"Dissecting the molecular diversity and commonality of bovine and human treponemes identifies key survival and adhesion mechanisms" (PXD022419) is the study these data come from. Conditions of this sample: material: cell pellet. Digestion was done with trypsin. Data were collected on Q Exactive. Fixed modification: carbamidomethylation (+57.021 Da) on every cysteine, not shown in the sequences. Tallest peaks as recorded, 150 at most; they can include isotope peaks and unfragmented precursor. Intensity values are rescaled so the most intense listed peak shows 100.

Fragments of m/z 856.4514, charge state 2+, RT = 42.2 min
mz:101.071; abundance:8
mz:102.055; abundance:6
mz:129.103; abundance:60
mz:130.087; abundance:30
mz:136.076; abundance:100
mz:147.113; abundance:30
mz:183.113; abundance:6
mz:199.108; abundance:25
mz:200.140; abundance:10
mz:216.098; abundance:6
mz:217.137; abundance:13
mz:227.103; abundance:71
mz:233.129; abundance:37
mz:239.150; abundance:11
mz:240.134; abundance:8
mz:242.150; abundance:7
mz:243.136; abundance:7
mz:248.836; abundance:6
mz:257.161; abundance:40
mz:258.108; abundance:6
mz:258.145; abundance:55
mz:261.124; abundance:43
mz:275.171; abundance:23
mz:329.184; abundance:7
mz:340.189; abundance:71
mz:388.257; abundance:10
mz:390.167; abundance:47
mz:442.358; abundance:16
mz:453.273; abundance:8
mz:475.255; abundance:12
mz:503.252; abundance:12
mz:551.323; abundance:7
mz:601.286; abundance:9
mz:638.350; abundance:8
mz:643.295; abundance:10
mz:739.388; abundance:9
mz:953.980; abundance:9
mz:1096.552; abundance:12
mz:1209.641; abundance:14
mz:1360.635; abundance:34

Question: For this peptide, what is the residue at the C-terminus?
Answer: That is lysine (K).

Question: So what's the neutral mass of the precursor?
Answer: The m/z less the proton mass (1.00728), all multiplied by 2, is 1710.888 Da.

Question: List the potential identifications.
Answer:
1) YPELIDKNTSYIQK, confident

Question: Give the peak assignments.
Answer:
147.113 y1
275.171 y2
388.257 y3
551.323 y4
638.350 y5
739.388 y6
1096.552 y9
1209.641 y10
261.124 b2
390.167 b3
503.252 b4
129.103 y1-H2O
130.087 y1-NH3
257.161 y2-H2O
258.145 y2-NH3
233.129 a2
475.255 a4
199.108 int PE-CO
216.098 int NT
227.103 int PE
242.150 int IQ
243.136 int EL
340.189 int PEL
453.273 int PELI
101.071 immonium Q
102.055 immonium E
136.076 immonium Y

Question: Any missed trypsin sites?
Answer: 1, namely after K7.

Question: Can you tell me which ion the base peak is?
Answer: m/z 136.076 represents immonium Y, namely the immonium ion of tyrosine.